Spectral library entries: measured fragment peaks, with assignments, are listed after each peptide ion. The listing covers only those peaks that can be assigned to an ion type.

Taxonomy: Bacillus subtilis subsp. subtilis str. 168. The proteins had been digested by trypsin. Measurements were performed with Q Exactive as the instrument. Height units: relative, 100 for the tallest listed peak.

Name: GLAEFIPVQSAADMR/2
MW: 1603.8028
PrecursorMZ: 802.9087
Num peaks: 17
120.081 4 F immonium
143.118 7 a2
171.113 11 b2
197.130 5 PV internal
201.087 11 AE internal
242.150 11 b3
277.117 5 EF internal
306.159 21 y2
325.187 3 PVQ internal
348.155 7 AEF internal
371.193 7 b4
500.255 4 b5-H2O
518.261 10 b5
778.349 2 y7
974.474 100 y9
1087.556 5 y10
1234.625 3 y11
Assignment confidence: very high

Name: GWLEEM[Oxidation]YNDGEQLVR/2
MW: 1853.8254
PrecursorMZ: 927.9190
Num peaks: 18
175.119 40 y1
215.140 9 LE-CO internal
216.114 20 a2
243.134 20 LE internal
244.108 100 b2
274.188 19 y2
357.192 27 b3
387.270 13 y3
486.233 6 b4
515.328 17 y4
701.396 27 y6
806.370 4 y13²⁺
816.419 18 y7
930.463 43 y8
1093.528 41 y9
1240.562 31 y10
1369.599 33 y11
1498.648 13 y12
Assignment confidence: very high

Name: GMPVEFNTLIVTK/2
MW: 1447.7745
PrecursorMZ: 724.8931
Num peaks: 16
120.081 58 F immonium
129.102 53 y1-H2O
130.086 31 y1-NH3
147.113 49 y1
161.075 34 a2
189.070 13 b2
248.161 46 y2
286.122 11 b3
326.171 50 PVE internal
347.230 29 y3
460.313 17 y4
788.481 10 y7
935.557 39 y8
1064.600 100 y9
1163.669 31 y10
1260.719 59 y11
Assignment confidence: very high